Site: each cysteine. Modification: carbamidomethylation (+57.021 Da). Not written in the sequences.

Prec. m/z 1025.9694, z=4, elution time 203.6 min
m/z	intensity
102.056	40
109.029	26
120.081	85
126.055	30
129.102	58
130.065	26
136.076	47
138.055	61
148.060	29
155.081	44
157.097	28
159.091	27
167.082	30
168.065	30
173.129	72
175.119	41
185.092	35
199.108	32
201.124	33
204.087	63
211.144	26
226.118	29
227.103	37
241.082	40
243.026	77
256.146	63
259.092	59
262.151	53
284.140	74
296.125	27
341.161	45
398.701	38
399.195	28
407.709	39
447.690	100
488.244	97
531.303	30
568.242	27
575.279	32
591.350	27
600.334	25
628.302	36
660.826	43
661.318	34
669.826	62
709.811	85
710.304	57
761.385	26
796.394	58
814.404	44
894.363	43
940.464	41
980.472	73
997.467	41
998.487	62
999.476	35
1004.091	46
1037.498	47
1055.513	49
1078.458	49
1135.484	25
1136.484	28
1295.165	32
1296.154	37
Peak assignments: 102.06 [immonium E], 120.08 [immonium F], 159.09 [immonium W], 175.12 [y(1)], 262.15 [y(2)], 341.16 [internal PWG], 398.70 [y(8)-H3PO4++], 447.69 [y(8)++], 488.24 [y(4)], 568.24 [y(11)++], 628.30 [y(6)-H3PO4], 660.83 [y(13)-H3PO4++], 709.81 [y(13)++], 796.39 [y(8)-H3PO4], 894.36 [y(8)], 940.46 [b(8)], 980.47 [y(10)-H3PO4], 997.47 [b(9)], 1037.50 [y(11)-H3PO4], 1078.46 [y(10)], 1135.48 [y(11)], 1136.48 [y(11) isotope]
First choice: QSHFPETLGPPSASS[Phospho]PESPVLAASPEPWGPSPAAS[Phospho]PESR picked at isotope +2
Estimated confidence: very weak
Alternatives: QSHFPETLGPPSASSPES[Phospho]PVLAASPEPWGPSPAAS[Phospho]PESR picked at isotope +2 (very weak); QSHFPETLGPPSASSPESPVLAAS[Phospho]PEPWGPSPAAS[Phospho]PESR picked at isotope +2 (very weak); QSHFPETLGPPSAS[Phospho]SPESPVLAASPEPWGPSPAAS[Phospho]PESR picked at isotope +2 (very weak)
These differ only in where the modification sits.
Neutral mass: 4099.848 Da (M+2 peak)

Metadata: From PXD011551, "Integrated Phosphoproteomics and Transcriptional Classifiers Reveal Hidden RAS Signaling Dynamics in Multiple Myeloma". Species of origin: Homo sapiens. Sample conditions: health: multiple myeloma; strain: AMO-1; extract: phosphopeptide enrichment (Fe3+-IMAC). Digestion protease: trypsin. Recorded with HCD fragmentation (instrument: Q Exactive Plus).